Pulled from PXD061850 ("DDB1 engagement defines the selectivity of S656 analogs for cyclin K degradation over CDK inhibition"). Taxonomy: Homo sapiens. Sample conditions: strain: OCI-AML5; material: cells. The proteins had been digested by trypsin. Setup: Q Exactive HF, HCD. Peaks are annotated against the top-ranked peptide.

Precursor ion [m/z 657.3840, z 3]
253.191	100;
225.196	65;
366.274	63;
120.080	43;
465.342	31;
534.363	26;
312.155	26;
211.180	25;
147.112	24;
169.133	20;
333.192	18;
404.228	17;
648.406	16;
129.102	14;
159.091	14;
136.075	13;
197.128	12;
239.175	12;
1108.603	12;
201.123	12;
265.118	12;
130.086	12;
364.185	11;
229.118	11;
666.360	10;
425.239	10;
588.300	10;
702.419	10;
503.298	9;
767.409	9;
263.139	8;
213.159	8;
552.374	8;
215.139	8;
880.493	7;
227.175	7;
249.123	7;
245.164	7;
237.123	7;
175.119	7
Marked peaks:
- 129.102: y1-H2O
- 130.086: y1-NH3
- 136.075: immonium Y
- 147.112: y1
- 159.091: immonium W
- 169.133: int(PV-CO)
- 197.128: int(PV)
- 201.123: int(DI-CO)
- 213.159: int(IV)
- 215.139: int(LT)
- 225.196: a2
- 227.175: int(LI)
- 229.118: int(DI)
- 237.123: int(TY-CO)
- 253.191: b2
- 263.139: int(YV)
- 265.118: int(TY)
- 312.155: int(PVD)
- 333.192: y2
- 364.185: int(TYV)
- 366.274: b3
- 404.228: y3
- 425.239: int(PVDI)
- 465.342: b4
- 503.298: y4
- 534.363: b5-H2O
- 552.374: b5
- 648.406: b6-H2O
- 666.360: y5
- 767.409: y6
- 880.493: y7
- 1108.603: y9
Putative peptide: [+26.0157]-LLIVSNPVDILTYVAWK
Reliability: 90%
PTMs: an acetaldehyde adduct on the N-terminus
Calculated mass: 1969.1288 Da
Intensity explained: 84%
Backbone bonds with an ion: 12 of 16